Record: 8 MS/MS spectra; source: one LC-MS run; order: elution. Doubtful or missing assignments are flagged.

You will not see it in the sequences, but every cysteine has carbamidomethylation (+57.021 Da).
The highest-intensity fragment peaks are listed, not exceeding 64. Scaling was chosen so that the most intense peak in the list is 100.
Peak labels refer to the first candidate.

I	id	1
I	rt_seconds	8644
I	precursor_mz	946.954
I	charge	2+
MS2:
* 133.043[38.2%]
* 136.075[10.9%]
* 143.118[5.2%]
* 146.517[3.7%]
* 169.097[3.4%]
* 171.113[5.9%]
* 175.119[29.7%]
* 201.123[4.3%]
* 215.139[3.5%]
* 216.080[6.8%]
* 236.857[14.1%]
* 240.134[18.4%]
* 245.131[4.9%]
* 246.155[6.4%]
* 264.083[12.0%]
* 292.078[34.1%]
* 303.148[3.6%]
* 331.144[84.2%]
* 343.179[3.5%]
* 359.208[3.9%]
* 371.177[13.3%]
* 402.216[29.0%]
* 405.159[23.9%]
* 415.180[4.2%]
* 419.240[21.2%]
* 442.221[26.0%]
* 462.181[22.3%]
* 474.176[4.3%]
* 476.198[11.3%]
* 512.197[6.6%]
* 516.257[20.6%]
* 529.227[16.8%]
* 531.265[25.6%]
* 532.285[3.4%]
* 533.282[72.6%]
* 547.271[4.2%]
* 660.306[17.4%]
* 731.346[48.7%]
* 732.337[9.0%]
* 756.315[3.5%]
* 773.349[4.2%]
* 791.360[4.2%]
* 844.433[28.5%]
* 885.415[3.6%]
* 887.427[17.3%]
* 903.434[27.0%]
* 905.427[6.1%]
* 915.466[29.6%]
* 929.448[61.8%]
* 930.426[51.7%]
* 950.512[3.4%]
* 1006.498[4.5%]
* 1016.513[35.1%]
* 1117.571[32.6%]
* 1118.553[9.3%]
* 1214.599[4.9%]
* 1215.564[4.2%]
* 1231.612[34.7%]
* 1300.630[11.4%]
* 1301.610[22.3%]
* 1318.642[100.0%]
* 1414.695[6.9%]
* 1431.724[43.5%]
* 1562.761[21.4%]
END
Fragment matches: no ion series assigned
Best match: no reliable match

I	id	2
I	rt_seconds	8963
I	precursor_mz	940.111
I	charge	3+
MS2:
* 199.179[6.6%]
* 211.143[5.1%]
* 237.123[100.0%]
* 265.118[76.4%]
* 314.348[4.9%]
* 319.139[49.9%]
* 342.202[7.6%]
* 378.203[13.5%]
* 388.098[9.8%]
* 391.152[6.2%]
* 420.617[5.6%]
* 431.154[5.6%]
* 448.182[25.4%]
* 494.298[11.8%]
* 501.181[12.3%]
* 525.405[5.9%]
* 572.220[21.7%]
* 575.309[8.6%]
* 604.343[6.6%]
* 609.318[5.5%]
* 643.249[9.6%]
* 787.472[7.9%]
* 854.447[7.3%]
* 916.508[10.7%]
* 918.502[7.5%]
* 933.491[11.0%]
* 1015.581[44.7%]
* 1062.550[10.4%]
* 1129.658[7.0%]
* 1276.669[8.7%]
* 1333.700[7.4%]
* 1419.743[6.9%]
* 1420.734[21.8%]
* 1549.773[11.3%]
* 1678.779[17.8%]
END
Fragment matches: 604.343 = y5, 933.491 = y8, 1062.550 = y9, 1276.669 = y11, 1333.700 = y12, 1420.734 = y13, 1549.773 = y14, 265.118 = b2, 378.203 = b3, 237.123 = a2, 342.202 = internal-LLD
Best match: TYLLDGSCMVEESGTLESQ(+0.98)LEATKR (85%)

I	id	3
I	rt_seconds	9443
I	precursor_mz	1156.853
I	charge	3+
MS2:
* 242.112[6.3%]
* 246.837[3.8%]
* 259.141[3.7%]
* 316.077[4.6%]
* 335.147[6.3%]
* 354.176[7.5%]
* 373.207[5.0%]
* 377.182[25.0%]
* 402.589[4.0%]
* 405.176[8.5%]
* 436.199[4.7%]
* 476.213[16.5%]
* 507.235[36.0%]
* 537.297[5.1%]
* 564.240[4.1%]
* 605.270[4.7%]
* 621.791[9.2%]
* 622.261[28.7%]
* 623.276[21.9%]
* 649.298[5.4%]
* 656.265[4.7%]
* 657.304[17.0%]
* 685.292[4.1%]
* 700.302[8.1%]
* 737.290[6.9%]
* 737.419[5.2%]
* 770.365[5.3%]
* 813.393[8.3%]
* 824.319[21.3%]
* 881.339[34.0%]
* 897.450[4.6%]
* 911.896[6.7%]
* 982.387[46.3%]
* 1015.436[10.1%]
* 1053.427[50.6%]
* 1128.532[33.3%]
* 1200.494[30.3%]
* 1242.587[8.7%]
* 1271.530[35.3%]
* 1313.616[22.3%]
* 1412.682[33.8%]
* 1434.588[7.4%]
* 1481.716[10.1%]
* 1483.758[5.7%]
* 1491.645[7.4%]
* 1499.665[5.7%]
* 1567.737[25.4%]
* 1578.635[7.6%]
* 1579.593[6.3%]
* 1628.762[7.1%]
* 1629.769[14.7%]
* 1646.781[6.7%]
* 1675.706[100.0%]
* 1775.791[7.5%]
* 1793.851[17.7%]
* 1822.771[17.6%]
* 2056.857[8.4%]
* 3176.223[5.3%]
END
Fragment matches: 335.147 = y2, 436.199 = y3, 507.235 = y4, 622.261 = y5, 737.290 = y6, 824.319 = y7, 881.339 = y8, 982.387 = y9, 1053.427 = y10, 1200.494 = y11, 1271.530 = y12, 1434.588 = y13, 1578.635 = y15, 1675.706 = y16, 1822.771 = y17, 911.896 = y17^2, 2056.857 = y19, 405.176 = b3, 700.302 = b6, 813.393 = b7, 1015.436 = b9, 1128.532 = b10, 1242.587 = b11, 621.791 = b11^2, 1313.616 = b12, 657.304 = b12^2, 1412.682 = b13, 1646.781 = b15, 1793.851 = b16, 1481.716 = b14-H2O, 1628.762 = b15-H2O, 1629.769 = b15-NH3, 377.182 = a3, 242.112 = internal-PSG, 476.213 = internal-PSGYA
Best match: (+42.01)-QSFTGHISDINAVSFFPSGYAFATGSDDATCR (75%)

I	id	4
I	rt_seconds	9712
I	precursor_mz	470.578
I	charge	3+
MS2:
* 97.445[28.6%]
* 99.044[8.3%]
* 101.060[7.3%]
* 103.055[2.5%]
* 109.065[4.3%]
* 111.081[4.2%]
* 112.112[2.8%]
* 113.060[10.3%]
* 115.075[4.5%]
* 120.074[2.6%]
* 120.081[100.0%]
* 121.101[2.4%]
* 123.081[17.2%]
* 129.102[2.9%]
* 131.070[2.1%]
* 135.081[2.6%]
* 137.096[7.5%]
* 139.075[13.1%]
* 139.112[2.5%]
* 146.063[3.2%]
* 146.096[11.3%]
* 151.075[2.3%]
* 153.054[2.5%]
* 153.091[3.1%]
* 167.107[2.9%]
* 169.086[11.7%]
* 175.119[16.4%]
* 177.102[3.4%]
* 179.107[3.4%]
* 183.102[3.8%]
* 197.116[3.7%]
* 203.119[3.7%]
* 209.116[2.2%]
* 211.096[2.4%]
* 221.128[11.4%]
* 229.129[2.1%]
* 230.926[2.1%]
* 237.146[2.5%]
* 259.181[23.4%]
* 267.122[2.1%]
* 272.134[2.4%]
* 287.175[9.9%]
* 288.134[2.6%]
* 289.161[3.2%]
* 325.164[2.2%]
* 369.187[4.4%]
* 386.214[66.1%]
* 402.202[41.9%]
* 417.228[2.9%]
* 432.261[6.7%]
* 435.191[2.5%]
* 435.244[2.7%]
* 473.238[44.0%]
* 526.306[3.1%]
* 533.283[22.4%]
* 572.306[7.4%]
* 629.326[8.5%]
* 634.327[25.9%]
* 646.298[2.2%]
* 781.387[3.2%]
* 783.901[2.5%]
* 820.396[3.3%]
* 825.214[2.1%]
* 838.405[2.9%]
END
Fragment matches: 175.119 = y1, 289.161 = y2, 386.214 = y3, 533.283 = y4, 634.327 = y5, 781.387 = y6, 838.405 = y7, 287.175 = b2, 402.202 = b3, 473.238 = b4, 572.306 = b5, 629.326 = b6, 272.134 = y2-NH3, 369.187 = y3-NH3, 820.396 = y7-H2O, 112.112 = a1, 259.181 = a2, 120.081 = immonium F
Best match: (+26.02)-IFDAVGFTFPNR (90%)

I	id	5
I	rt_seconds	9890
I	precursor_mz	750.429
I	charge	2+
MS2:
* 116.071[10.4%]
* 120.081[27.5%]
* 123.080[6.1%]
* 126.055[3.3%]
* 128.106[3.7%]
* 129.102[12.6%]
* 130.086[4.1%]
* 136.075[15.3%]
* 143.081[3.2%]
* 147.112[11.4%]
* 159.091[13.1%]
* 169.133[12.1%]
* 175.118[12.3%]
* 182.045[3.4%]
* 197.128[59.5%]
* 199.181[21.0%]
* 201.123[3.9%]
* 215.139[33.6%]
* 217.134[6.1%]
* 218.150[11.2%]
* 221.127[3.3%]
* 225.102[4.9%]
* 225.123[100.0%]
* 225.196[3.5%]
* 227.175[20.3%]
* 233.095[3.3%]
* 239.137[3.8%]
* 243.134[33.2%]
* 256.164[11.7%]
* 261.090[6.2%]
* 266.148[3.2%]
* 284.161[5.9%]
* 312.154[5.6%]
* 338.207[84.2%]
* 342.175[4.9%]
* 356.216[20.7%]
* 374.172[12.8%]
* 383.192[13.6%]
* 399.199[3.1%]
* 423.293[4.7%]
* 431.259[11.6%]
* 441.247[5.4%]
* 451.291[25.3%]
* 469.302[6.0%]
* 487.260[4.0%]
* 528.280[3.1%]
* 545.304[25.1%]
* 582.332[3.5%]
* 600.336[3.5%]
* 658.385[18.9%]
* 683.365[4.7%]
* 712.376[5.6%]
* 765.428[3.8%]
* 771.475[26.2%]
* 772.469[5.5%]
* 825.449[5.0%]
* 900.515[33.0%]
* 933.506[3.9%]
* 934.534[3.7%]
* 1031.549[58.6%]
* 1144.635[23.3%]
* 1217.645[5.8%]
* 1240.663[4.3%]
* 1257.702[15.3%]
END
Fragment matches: 147.112 = y1, 218.150 = y2, 431.259 = y4, 545.304 = y5, 658.385 = y6, 771.475 = y7, 900.515 = y8, 1031.549 = y9, 1144.635 = y10, 1257.702 = y11, 243.134 = b2, 356.216 = b3, 469.302 = b4, 600.336 = b5, 129.102 = y1-H2O, 130.086 = y1-NH3, 201.123 = y2-NH3, 528.280 = y5-NH3, 225.123 = b2-H2O, 338.207 = b3-H2O, 451.291 = b4-H2O, 582.332 = b5-H2O, 116.071 = a1, 215.139 = a2, 199.181 = internal-LI-CO, 227.175 = internal-LI, 233.095 = internal-ME-CO, 261.090 = internal-ME, 342.175 = internal-INN, 374.172 = internal-IME, 399.199 = internal-NNVA, 441.247 = internal-INNV, 487.260 = internal-LIME
Best match: (+42.01)-TVLIMELINNVAK (65%)

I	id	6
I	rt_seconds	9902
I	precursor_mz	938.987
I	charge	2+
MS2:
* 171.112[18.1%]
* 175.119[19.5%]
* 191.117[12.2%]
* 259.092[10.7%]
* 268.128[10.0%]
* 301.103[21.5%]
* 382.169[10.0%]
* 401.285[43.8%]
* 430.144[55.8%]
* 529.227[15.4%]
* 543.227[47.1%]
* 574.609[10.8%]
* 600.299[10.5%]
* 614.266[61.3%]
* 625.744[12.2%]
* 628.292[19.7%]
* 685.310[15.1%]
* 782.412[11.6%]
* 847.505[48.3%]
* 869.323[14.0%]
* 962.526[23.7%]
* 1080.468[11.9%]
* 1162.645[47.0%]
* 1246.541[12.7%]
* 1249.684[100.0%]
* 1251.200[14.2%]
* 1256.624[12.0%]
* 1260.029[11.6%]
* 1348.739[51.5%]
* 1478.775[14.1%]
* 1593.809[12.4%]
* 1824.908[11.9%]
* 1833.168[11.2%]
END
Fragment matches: 175.119 = y1, 401.285 = y3, 847.505 = y7, 962.526 = y8, 1162.645 = y10, 1249.684 = y11, 1348.739 = y12, 171.112 = b1, 529.227 = b4, 628.292 = b5, 268.128 = b2-NH3, 382.169 = b3-H2O, 600.299 = a5
Best match: (+42.01)-KNDEVSSLDAFLDLIR (90%)

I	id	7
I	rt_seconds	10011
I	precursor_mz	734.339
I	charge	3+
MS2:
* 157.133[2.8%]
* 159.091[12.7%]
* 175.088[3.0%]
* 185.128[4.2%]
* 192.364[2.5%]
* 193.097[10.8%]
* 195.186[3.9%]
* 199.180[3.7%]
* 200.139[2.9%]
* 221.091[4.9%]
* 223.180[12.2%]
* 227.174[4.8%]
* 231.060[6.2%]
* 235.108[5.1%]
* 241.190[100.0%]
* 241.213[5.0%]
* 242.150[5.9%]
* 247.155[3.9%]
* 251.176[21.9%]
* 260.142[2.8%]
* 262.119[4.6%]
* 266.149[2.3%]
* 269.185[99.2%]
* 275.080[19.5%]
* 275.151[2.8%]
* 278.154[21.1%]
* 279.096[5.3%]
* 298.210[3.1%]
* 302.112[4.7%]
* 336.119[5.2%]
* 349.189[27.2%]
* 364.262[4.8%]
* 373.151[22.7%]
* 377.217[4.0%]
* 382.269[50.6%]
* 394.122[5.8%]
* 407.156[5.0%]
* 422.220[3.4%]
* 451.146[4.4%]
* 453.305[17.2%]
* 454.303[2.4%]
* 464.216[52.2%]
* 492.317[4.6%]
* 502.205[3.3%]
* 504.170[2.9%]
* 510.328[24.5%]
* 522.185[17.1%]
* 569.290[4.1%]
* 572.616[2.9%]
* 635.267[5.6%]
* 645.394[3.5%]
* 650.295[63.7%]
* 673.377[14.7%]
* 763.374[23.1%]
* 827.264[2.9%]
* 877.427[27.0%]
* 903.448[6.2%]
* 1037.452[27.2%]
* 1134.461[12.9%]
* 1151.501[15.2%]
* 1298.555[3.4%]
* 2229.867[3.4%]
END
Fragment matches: 278.154 = y2, 349.189 = y3, 464.216 = y4, 650.295 = y5, 763.374 = y6, 877.427 = y7, 1037.452 = y8, 1151.501 = y9, 1298.555 = y10, 269.185 = b2, 382.269 = b3, 453.305 = b4, 510.328 = b5, 903.448 = b8, 260.142 = y2-H2O, 1134.461 = y9-NH3, 251.176 = b2-H2O, 364.262 = b3-H2O, 492.317 = b5-H2O, 241.190 = a2, 157.133 = internal-LA-CO, 185.128 = internal-LA, 193.097 = internal-GY-CO, 199.180 = internal-LL-CO, 221.091 = internal-GY, 227.174 = internal-LL, 231.060 = internal-DD, 242.150 = internal-LAG, 262.119 = internal-FN, 275.080 = internal-NC, 279.096 = internal-YD, 298.210 = internal-LLA, 302.112 = internal-WD, 336.119 = internal-GYD, 373.151 = internal-WDA, 394.122 = internal-YDD, 407.156 = internal-AGYD, 451.146 = internal-GYDD, 502.205 = internal-NCNI, 159.091 = immonium W
Best match: (+42.01)-LLLAGYDDFNCNIWDAMK (85%)

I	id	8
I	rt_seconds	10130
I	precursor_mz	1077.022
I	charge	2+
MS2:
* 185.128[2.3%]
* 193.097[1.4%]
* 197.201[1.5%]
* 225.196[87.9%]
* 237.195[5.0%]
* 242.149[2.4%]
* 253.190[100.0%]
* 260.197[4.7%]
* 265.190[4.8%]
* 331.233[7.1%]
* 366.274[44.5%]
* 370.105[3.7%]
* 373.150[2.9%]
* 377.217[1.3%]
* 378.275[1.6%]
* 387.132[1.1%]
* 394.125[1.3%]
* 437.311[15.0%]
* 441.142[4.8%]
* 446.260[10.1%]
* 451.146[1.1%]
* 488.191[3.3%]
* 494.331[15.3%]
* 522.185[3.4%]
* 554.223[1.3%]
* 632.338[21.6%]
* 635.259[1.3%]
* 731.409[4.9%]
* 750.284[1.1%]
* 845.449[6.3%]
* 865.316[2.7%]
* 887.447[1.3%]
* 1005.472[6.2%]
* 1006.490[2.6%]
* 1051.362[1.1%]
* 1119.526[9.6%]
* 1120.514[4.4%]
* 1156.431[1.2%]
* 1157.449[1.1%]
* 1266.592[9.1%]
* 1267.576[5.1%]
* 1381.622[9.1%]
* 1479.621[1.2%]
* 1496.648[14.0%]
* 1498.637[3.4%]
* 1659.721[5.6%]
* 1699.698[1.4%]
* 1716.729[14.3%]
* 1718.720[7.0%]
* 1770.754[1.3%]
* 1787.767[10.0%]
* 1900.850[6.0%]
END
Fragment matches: 260.197 = y2, 331.233 = y3, 446.260 = y4, 632.338 = y5, 731.409 = y6, 845.449 = y7, 1005.472 = y8, 1119.526 = y9, 1266.592 = y10, 1381.622 = y11, 1496.648 = y12, 1659.721 = y13, 1716.729 = y14, 1787.767 = y15, 1900.850 = y16, 253.190 = b2, 366.274 = b3, 437.311 = b4, 494.331 = b5, 887.447 = b8, 1479.621 = y12-NH3, 1699.698 = y14-NH3, 1770.754 = y15-NH3, 225.196 = a2, 185.128 = internal-LA, 242.149 = internal-LAG, 373.150 = internal-WDA, 394.125 = internal-YDD, 451.146 = internal-GYDD, 488.191 = internal-NCNV
Best match: (+26.02)-LLLAGYDDFNCNVWDALK (90%)

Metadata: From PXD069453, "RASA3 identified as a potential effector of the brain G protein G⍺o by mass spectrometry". The biological source of the sample is Mus musculus. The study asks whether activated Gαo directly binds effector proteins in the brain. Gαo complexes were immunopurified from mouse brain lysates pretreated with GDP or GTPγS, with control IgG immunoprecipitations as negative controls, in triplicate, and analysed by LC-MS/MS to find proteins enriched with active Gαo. Sample conditions: material: whole brain lysate immunoprecipitate; treatment: anti-Gαo IP, GDP; dose: 100 µM nucleotide; extract: gel plug in-gel tryptic digest. The digesting enzyme was trypsin. Tandem mass spectra were obtained on Q Exactive Plus by means of HCD fragmentation.